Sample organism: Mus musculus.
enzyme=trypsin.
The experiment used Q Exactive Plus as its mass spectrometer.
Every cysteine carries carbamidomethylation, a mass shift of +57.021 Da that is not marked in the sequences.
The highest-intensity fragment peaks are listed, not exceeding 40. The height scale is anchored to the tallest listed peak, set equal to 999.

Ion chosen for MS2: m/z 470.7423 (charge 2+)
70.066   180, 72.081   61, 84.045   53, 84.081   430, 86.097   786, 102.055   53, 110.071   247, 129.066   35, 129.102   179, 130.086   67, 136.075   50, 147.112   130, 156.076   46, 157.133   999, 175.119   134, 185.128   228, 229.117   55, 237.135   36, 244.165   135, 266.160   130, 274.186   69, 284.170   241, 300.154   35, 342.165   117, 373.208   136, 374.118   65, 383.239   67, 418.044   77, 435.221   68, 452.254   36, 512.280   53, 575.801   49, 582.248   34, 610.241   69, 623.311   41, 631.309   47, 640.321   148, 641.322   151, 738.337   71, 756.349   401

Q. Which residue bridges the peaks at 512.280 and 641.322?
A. The gap amounts to 129.042; the matching residue is glutamate (E) at residue mass 129.043.

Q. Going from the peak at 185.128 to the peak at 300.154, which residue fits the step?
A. The gap comes to 115.026. The residue that fits is aspartate (D), residue mass 115.027.

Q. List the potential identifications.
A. ALDEEVHK [0.99]

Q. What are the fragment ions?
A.
72.081: immonium V
84.045: immonium E-H2O
84.081: immonium K-NH3
86.097: immonium L/I
102.055: immonium E
110.071: immonium H
129.102: y1-H2O
130.086: y1-NH3
147.112: y1
157.133: a2
185.128: b2
229.117: internal-LD
237.135: internal-VH
266.160: y2-H2O
284.170: y2
300.154: b3
374.118: internal-DEE
383.239: y3
435.221: y7++
512.280: y4
623.311: y5-H2O
641.322: y5
738.337: y6-H2O
756.349: y6

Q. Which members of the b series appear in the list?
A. b2 and b3.

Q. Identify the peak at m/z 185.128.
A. For m/z 185.128, the assignment is b2: the first 2 residues (AL), charge 1+.

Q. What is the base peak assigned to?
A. m/z 157.133 is due to a2, that is, the first 2 residues (AL), charge 1+, minus CO.